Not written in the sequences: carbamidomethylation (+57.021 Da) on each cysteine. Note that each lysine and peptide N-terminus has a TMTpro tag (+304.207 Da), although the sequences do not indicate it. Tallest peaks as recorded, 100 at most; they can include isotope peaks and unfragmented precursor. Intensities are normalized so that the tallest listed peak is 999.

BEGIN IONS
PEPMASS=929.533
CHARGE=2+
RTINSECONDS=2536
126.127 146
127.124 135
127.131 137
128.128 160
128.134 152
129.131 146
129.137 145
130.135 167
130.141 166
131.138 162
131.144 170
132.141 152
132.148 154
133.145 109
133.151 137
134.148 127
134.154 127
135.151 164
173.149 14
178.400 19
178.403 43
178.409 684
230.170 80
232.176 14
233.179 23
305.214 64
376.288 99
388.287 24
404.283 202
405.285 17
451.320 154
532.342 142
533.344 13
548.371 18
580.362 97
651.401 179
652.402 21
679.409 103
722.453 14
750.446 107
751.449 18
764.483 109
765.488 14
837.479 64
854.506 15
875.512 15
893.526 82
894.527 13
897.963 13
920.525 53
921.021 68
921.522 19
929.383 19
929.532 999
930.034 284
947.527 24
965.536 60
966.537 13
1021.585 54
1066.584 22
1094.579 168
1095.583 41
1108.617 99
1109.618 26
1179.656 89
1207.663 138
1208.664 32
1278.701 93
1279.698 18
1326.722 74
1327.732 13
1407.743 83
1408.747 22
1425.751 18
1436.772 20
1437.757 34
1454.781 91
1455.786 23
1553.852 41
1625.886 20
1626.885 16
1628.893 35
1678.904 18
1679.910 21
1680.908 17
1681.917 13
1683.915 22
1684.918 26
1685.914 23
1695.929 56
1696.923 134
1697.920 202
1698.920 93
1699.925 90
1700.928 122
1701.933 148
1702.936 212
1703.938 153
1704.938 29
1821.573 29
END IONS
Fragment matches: reporter 126.13 | reporter 127.12 | reporter 127.13 | reporter 128.13 | reporter 128.13 | reporter 129.13 | reporter 129.14 | reporter 130.14 | reporter 130.14 | reporter 131.14 | reporter 131.14 | reporter 132.14 | reporter 132.15 | reporter 133.15 | reporter 133.15 | reporter 134.15 | reporter 134.15 | reporter 135.15 | intact tag 305.21 | a1 376.29 | b1 404.28 | b1 isotope 405.29 | y1 451.32 | b2 532.34 | b2 isotope 533.34 | y2 580.36 | y3 651.40 | y3 isotope 652.40 | b3 679.41 | a4 722.45 | b4 750.45 | b4 isotope 751.45 | y4 764.48 | y4 isotope 765.49 | b5 837.48 | y5-H2O 875.51 | y5 893.53 | y5 isotope 894.53 | precursor-H2O 2+ 920.53 | precursor-NH3 2+ 921.02 | precursor-NH3 2+ isotope 921.52 | precursor 2+ 929.53 | precursor 2+ isotope 930.03 | b6-H2O 947.53 | b6 965.54 | b6 isotope 966.54 | y6 1021.59 | a7 1066.58 | b7 1094.58 | b7 isotope 1095.58 | y7 1108.62 | y7 isotope 1109.62 | y8 1179.66 | b8 1207.66 | b8 isotope 1208.66 | b9 1278.70 | b9 isotope 1279.70 | y9 1326.72 | y9 isotope 1327.73 | b10 1407.74 | b10 isotope 1408.75 | y10-H2O 1436.77 | y10-NH3 1437.76 | y10 1454.78 | y10 isotope 1455.79
Sequence: VQFASQEIAEK
Match probability: 50%
Competing matches: VQFASQELAEK - 50%
I/L variants: identical fragment masses.

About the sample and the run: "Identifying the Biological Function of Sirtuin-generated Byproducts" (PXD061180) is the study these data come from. The sample derives from Homo sapiens. Experimental condition: strain: HCT116; material: cell lysate; extract: soluble fraction after 48-58 °C heat gradient; multiplexed treatments: water control, O-acetyl-ADP-ribose, ADP-ribose, nicotinamide, NAD, AMP (1 mM each). Protease: trypsin. MS instrument: Orbitrap Fusion Lumos | fragmentation: HCD.